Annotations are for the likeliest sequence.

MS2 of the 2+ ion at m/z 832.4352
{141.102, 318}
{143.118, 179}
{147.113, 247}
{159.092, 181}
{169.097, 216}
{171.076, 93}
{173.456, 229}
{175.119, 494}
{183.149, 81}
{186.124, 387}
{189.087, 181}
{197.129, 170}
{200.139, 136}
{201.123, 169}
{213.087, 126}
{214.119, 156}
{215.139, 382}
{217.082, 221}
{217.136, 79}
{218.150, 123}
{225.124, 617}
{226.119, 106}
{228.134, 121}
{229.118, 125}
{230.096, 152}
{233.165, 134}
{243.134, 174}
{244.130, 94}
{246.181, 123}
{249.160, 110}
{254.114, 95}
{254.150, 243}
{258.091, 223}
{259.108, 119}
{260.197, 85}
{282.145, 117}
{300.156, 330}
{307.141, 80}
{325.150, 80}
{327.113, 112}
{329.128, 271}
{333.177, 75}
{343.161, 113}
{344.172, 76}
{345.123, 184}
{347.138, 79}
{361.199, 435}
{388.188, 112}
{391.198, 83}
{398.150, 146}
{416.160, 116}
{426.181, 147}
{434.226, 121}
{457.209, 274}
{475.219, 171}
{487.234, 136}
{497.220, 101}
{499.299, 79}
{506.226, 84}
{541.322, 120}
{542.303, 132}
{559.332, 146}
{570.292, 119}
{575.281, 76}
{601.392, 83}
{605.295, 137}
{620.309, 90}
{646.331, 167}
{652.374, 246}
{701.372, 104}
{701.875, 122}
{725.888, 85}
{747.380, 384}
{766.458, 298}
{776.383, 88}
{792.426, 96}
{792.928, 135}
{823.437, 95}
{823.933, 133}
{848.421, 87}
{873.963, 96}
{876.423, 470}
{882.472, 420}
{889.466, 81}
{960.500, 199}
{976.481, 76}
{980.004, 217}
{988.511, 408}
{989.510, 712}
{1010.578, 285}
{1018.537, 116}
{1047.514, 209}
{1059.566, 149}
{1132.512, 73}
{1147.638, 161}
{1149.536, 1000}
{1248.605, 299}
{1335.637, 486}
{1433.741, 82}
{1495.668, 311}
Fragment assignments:
mz,ion
147.113,y(1)+ +K
218.150,y(2)+ +A
333.177,y(3)+ +D
434.226,y(4)+ +T
776.383,y(7)+ +NDL
889.466,y(8)+ +I
960.500,y(9)+ +A
1059.566,y(10)+ +V
244.130,b(2)+ +KD
391.198,b(3)+ +F
506.226,b(4)+ +D
605.295,b(5)+ +V
200.139,y(2)-H2O+
201.123,y(2)-NH3+
226.119,b(2)-H2O+
Top hit: KDFDVVAINDLTDAK
Assignment confidence: fairly confident, 90%
Elemental formula: C73H118N18O26
Calculated mass: 1662.8465 Da
Share of listed intensity explained: 10%
Bonds covered: 11 of 14
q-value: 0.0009
Source protein: Glyceraldehyde-3-phosphate dehydrogenase (gap, D5RAR0)
Cleavage: one end was not made by the enzyme
Residues the ladder does not order: K1-D2, N9-L11

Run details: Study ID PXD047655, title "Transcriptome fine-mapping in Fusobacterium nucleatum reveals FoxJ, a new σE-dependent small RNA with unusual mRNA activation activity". The material is from Fusobacterium nucleatum subsp. nucleatum ATCC 23726. Digestion: trypsin. Note that the data were acquired on Orbitrap Fusion with HCD fragmentation.